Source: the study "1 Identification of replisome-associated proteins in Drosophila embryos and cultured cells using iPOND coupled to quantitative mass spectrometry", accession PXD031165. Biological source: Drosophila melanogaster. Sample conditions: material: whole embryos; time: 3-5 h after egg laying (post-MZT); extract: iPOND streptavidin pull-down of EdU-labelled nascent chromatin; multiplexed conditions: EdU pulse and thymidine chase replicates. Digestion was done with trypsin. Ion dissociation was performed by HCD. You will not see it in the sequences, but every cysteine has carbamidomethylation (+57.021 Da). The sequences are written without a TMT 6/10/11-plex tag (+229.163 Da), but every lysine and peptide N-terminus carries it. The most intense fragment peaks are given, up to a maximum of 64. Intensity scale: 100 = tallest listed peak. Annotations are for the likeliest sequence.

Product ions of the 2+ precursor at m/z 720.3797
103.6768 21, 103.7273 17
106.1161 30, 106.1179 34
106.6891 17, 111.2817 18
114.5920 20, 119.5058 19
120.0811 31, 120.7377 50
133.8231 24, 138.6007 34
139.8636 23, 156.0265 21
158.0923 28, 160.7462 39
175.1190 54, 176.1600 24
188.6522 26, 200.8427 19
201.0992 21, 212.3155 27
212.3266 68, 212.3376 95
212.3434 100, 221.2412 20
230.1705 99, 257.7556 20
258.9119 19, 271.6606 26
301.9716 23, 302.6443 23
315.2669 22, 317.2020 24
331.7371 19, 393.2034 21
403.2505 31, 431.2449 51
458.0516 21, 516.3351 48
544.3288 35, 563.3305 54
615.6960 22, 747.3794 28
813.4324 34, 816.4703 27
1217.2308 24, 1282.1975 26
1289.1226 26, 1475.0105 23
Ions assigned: y1 +R 175.1190, y4 +QFI 563.3305, b1 +S 317.2020, b2 +N 431.2449, b3 +I 544.3288, y1-NH3 158.0923, b6-CH4SO 813.4324, a2 403.2505, a3 516.3351, Imm-F 120.0811, cleaved tag 230.1705
ID: SNIM(ox)ADQFIR
Conf.: secure
PTMs: oxidation on M4; Precursor error: +0.5 ppm; Matched intensity: 30%; Backbone bonds with an ion: 5 of 9; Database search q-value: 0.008; Source protein: COP9 signalosome complex subunit 2 (alien, Q94899); Protein positions: 336-345